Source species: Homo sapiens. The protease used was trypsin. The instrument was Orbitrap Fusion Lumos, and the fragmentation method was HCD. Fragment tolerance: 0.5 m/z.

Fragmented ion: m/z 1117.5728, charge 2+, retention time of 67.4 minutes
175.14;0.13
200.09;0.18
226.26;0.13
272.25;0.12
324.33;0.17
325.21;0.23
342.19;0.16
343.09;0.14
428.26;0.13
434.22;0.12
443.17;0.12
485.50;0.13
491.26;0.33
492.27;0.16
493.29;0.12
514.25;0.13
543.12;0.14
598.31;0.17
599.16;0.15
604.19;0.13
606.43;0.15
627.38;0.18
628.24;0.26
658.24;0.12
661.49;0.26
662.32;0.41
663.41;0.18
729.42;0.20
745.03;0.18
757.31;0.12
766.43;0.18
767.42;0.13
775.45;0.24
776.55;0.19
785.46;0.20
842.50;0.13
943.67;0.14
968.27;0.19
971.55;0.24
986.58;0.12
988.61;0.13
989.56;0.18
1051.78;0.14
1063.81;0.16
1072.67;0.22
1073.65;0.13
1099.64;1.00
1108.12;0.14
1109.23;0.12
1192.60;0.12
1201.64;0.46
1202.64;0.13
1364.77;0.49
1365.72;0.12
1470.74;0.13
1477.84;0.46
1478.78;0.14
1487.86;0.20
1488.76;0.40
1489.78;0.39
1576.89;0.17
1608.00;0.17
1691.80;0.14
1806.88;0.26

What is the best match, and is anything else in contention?
WLKDDVLYETETLPNLER [almost certain, 99%]

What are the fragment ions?
mz,ion
175.14,y1
272.25,a2
428.26,b3
514.25,y4-NH3
543.12,b4
628.24,y5
658.24,b5
729.42,a6
757.31,b6
842.50,y7
968.27,y16 2+
971.55,y8
1072.67,y9
1073.65,y9 M+1
1201.64,y10
1202.64,y10 M+1
1364.77,y11
1365.72,y11 M+1
1477.84,y12
1478.78,y12 M+1
1576.89,y13
1691.80,y14
1806.88,y15

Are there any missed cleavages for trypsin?
1 (after K3).